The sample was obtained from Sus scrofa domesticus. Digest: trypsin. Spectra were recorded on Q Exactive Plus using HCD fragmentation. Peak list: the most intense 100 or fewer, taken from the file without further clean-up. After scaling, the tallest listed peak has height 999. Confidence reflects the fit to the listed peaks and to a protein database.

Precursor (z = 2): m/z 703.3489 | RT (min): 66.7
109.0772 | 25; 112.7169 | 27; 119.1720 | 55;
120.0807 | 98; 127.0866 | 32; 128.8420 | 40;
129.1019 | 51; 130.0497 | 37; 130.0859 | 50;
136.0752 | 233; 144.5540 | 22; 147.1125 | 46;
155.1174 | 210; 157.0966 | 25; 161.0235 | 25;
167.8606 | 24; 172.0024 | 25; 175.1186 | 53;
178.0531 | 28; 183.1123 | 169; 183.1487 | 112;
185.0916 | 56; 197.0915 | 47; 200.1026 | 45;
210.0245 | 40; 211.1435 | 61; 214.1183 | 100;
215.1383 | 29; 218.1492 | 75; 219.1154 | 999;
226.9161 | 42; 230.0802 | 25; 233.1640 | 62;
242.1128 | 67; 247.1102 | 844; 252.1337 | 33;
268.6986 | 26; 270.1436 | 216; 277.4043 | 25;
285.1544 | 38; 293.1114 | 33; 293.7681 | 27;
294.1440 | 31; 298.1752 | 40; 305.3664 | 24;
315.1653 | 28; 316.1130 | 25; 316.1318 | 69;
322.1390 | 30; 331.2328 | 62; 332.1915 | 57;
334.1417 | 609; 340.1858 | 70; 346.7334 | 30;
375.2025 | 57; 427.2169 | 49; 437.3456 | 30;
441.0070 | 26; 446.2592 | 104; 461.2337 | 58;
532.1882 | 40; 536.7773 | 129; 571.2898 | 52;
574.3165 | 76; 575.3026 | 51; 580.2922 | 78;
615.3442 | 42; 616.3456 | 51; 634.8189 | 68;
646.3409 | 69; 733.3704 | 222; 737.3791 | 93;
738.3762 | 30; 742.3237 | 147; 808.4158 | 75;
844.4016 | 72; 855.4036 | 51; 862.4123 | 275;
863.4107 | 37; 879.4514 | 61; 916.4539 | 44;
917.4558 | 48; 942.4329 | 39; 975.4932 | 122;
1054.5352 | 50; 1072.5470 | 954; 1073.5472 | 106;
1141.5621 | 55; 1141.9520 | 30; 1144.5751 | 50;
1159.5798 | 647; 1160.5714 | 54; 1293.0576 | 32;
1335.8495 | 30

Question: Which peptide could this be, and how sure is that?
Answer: M(ox)VSPIESAEDLAK, probability 99%

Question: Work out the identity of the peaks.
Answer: y1 (147.1125), y2 (218.1492), y3 (331.2328), y4 (446.2592), y5 (575.3026), y6 (646.3409), y7 (733.3704), y8 (862.4123), y9 (975.4932), y10 (1072.5470), y10^2 (536.7773), y11 (1159.5798), y11^2 (580.2922), b2 (247.1102), b3 (334.1417), y1-H2O (129.1019), y1-NH3 (130.0859), y8-H2O (844.4016), y10-H2O (1054.5352), y11-H2O (1141.5621), y11-H2O^2 (571.2898), b2-CH4SO (183.1123), b3-CH4SO (270.1436), b3-H2O (316.1318), a2 (219.1154), int(SP-CO) (157.0966), int(PI-CO) (183.1487), int(SP) (185.0916), int(PI) (211.1435), int(SPI) (298.1752), int(AED) (316.1130), int(PIE) (340.1858), int(SPIE) (427.2169), y8 13C (863.4107), y10 13C (1073.5472)

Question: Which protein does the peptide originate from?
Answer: Glutamate receptor (GRIA1, A0A8D1UTC3), residues 643 to 655 (other genes whose proteins hold it: 23).

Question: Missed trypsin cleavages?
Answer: Missed sites: 0.

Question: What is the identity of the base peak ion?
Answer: It is a2 at m/z 219.1154: the first 2 residues (MV), charge 1+, minus CO.